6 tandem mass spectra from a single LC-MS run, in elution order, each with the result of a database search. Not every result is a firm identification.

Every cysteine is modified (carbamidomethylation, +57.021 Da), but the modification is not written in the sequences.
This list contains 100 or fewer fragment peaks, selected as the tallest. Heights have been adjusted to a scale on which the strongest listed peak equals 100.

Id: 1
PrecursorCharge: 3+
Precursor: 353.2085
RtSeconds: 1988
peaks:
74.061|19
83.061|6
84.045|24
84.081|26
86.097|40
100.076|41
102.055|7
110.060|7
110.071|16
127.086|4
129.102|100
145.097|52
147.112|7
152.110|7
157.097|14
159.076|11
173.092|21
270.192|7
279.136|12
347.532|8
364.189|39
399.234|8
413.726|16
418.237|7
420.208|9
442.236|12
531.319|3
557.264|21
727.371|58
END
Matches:
- RIEQLDRK, probability 90%
Modifications: none
Share of listed intensity explained: 44%
Order not shown by the fragments: R1-I2
Ions assigned: 74.061 [y1++], 84.045 [immonium E-H2O], 84.081 [immonium K-NH3], 86.097 [immonium L/I], 102.055 [immonium E], 127.086 [b2-NH3++], 129.102 [y1-H2O], 147.112 [y1], 152.110 [y2++], 270.192 [b2], 347.532 [precursor-NH3+++], 399.234 [b3], 418.237 [y3], 531.319 [y4]

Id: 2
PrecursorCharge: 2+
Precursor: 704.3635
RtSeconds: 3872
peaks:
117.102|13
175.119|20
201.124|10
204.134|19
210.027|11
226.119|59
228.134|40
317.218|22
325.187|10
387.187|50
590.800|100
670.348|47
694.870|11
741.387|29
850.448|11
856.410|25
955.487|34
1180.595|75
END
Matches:
- VQPQVDAPATPER, probability 98%
Modifications: none
Share of listed intensity explained: 75%
Order not shown by the fragments: V1-Q2, P8-E12
Ions assigned: 175.119 [y1], 226.119 [int(QP)], 228.134 [b2], 325.187 [b3], 590.800 [y11++], 670.348 [y6], 741.387 [y7], 856.410 [y8], 955.487 [y9], 1180.595 [y11]

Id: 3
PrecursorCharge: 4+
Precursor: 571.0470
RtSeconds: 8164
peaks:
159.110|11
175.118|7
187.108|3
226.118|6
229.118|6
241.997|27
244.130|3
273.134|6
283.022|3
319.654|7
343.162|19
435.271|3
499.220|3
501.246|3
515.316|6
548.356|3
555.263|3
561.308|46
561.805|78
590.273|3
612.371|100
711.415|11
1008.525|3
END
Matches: no confident match

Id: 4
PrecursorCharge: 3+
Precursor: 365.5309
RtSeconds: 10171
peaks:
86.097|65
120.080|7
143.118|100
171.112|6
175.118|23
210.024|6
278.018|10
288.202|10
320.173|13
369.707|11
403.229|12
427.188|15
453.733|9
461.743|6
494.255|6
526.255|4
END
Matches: no reliable match

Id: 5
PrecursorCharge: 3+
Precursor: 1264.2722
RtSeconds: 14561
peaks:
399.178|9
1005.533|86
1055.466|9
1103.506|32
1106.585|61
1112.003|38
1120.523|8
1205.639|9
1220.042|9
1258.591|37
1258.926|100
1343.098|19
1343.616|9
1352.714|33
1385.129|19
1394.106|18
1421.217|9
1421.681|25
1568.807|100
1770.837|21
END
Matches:
- NHFQSLQQHWDANEMDKISEFVTPQMLEFLK, probability 90%
Modifications: none
Share of listed intensity explained: 87%
Order not shown by the fragments: N1-F3, Q4-H9, W10-K17, S19-E20, P24-K31
Ions assigned: 399.178 [b3], 1005.533 [y8], 1055.466 [b17++], 1103.506 [b9-NH3], 1106.585 [y9], 1112.003 [b18++], 1120.523 [b9], 1205.639 [y10], 1220.042 [b20++], 1258.591 [precursor-NH3+++], 1258.926 [precursor-NH3+++ isotope], 1343.098 [b22++], 1352.714 [y11], 1385.129 [b23-NH3++], 1568.807 [y13]

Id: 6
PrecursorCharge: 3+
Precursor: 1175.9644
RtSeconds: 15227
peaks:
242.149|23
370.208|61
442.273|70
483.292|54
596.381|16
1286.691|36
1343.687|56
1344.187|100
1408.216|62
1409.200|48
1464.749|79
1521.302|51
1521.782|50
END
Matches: no confident match

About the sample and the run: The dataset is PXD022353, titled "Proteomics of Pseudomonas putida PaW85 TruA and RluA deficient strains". Species: Pseudomonas putida KT2440. The study asks how loss of the tRNA pseudouridine synthases TruA or RluA changes the proteome of Pseudomonas putida, in relation to an elevated mutation frequency. Wild-type, truA deletion and rluA deletion strains were grown in three independent cultures each to mid-log phase and compared by label-free whole-cell proteomics. Sample details: strain: PaW85 (KT2440 isogenic); material: whole cells; genotype: wild type; medium: M9 glucose + casamino acids; time: mid-log phase. Enzyme used for proteolysis: trypsin. The spectra were recorded on LTQ Orbitrap XL.